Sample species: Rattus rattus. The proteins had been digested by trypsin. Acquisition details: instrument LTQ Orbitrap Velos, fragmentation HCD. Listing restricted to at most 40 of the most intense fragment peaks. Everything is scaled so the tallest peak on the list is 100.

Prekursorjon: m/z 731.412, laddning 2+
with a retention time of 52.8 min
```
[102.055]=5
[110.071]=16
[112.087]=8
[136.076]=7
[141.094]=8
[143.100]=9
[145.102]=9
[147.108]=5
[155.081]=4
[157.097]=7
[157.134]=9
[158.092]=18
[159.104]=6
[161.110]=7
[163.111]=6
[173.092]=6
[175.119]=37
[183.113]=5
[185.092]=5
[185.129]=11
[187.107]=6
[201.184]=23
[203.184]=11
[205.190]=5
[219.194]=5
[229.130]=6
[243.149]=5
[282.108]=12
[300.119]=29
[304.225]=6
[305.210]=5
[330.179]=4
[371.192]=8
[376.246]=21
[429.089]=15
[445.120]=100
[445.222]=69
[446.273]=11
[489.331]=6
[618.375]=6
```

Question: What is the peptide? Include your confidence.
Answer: [iTRAQ8plex]-ALEVPSDVTAR
How sure: 99%

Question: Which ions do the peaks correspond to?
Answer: Imm-E (102.055), Imm-R-NH3 (112.087), y1-NH3 (158.092), y1 (175.119), y2-NH3 (229.130), int PSD-H2O (282.108), int PSD (300.119), cleaved tag (305.210), y3-NH3 (330.179), b1 (376.246), y4 (446.273), b2 (489.331), b3 (618.375)

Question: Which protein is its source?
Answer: Growth factor receptor-bound protein 14 (Grb14, O88900, Rattus norvegicus), residues 119 to 129.

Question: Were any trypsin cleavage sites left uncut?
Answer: No site was missed.

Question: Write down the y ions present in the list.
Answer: y1 and y4.